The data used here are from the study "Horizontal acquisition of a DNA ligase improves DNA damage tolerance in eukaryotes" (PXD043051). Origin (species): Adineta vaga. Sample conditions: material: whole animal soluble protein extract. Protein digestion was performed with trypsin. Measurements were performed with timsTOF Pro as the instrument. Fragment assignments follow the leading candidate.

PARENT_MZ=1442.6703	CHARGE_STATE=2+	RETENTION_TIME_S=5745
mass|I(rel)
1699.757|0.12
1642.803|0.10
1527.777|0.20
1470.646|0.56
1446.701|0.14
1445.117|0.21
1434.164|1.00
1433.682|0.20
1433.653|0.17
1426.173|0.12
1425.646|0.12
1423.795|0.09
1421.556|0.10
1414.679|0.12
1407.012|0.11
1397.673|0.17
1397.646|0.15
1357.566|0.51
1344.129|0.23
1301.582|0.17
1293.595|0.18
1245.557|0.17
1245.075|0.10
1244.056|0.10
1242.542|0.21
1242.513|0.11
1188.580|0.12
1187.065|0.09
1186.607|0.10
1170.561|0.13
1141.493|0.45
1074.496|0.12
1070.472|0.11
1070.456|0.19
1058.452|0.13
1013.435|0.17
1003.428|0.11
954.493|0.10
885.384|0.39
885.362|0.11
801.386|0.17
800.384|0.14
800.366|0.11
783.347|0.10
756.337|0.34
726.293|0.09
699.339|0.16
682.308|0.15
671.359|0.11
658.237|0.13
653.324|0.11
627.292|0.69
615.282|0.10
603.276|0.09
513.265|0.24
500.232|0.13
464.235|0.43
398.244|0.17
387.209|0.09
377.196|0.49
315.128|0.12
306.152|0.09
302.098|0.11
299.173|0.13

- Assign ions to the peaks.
  377.196 y3 +AMR; 464.235 y4 +S; 627.292 y5 +Y; 756.337 y6 +E; 885.384 y7 +E; 1013.435 y8 +Q; 1070.456 y9 +G; 1141.493 y10 +A; 1242.542 y11 +T; 1357.566 y12 +D; 1470.646 y13 +L; 1244.056 y22^2; 1293.595 y23^2 +V; 299.173 b3 +QAV; 398.244 b4 +V; 513.265 b5 +D; 699.339 b7 +GE; 800.384 b8 +T; 1301.582 b12; 1414.679 b13 +I; 1527.777 b14 +L; 1642.803 b15 +D; 682.308 b7-NH3; 783.347 b8-NH3; 1397.673 b13-NH3; 1433.653 parent-H2O^2; 1434.164 parent-NH3^2; 302.098 internal-DGE; 315.128 internal-GQE; 387.209 internal-C[Carbamidomethyl]LL

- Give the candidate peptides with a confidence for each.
  QAVVDGETC[Carbamidomethyl]LLDILDTAGQEEYSAMR, almost certain

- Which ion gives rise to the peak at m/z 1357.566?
  The ion y12 gives the peak at m/z 1357.566; it corresponds to the last 12 residues (DTAGQEEYSAMR), charge 1+.

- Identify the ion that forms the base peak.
  m/z 1434.164, ion parent-NH3^2, the whole peptide after loss of ammonia.

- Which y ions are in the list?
  y3, y4, y5, y6, y7, y8, y9, y10, y11, y12, y13, y22 and y23.

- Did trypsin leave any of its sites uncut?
  No site was missed.